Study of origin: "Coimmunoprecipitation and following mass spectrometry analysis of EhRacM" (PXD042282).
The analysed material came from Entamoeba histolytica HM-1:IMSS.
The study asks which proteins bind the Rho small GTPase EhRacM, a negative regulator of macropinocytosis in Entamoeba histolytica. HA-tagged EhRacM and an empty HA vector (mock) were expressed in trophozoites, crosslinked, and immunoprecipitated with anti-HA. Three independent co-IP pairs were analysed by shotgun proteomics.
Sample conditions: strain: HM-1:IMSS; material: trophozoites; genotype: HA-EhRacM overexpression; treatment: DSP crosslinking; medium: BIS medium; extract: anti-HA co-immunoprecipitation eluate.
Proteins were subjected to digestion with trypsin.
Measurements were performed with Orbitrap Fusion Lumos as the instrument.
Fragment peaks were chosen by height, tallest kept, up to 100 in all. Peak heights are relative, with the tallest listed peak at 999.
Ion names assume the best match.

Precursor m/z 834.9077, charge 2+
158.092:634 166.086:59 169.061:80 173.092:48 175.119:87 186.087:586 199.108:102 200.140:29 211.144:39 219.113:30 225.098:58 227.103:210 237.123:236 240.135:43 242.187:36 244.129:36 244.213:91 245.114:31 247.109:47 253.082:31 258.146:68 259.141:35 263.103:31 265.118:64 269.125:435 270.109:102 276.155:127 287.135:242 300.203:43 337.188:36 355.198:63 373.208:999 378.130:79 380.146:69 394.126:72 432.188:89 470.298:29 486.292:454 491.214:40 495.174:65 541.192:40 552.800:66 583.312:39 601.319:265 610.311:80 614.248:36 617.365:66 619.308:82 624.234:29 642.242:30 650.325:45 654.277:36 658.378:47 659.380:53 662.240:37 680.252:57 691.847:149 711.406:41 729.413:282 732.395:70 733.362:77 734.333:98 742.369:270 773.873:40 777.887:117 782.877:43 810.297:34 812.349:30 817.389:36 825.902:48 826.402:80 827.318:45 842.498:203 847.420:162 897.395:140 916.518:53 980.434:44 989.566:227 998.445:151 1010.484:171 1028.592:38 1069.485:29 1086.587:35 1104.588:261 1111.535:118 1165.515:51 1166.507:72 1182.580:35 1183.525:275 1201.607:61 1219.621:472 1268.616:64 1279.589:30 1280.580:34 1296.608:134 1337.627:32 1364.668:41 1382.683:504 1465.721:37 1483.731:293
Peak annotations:
- 276.155: y2
- 373.208: y3
- 486.292: y4
- 601.319: y5
- 729.413: y6
- 842.498: y7
- 989.566: y8
- 1104.588: y9
- 552.800: y9^2
- 1219.621: y10
- 610.311: y10^2
- 1382.683: y11
- 691.847: y11^2
- 1483.731: y12
- 742.369: y12^2
- 777.887: y13^2
- 186.087: b2
- 287.135: b3
- 680.252: b6
- 827.318: b7
- 1183.525: b10
- 1296.608: b11
- 258.146: y2-H2O
- 355.198: y3-H2O
- 583.312: y5-H2O
- 711.406: y6-H2O
- 1086.587: y9-H2O
- 1201.607: y10-H2O
- 1364.668: y11-H2O
- 1465.721: y12-H2O
- 733.362: y12-H2O^2
- 169.061: b2-NH3
- 269.125: b3-H2O
- 270.109: b3-NH3
- 432.188: b4-H2O
- 662.240: b6-H2O
- 810.297: b7-NH3
- 1165.515: b10-H2O
- 1166.507: b10-NH3
- 1279.589: b11-NH3
- 158.092: a2
- 259.141: a3
- 1268.616: a11
- 825.902: prec-H2O^2
- 826.402: prec-NH3^2
- 173.092: int AT
- 199.108: int PE-CO
- 211.144: int LP
- 227.103: int PE
- 237.123: int TY-CO
- 242.187: int LK
- 244.129: int KD
- 247.109: int TY-H2O
- 263.103: int DF
- 265.118: int TY
- 378.130: int DDF
- 380.146: int TYD
- 394.126: int YDD
- 470.298: int LKDL
- 491.214: int DDFL
- 495.174: int TYDD
- 541.192: int YDDF
Proposed peptides:
1) NATYDDFLKDLPEK 0.99
PTMs: none
Elemental formula: C75H113N17O26
Calculated monoisotopic mass: 1667.8043 Da
Mass error: -2.0 ppm
Intensity explained: 81%
Backbone bonds with an ion: 12 of 13
From protein: Actophorin (ACTO, C4LVG4)
Position in protein: 46-59
Residues the ladder does not order: E13-K14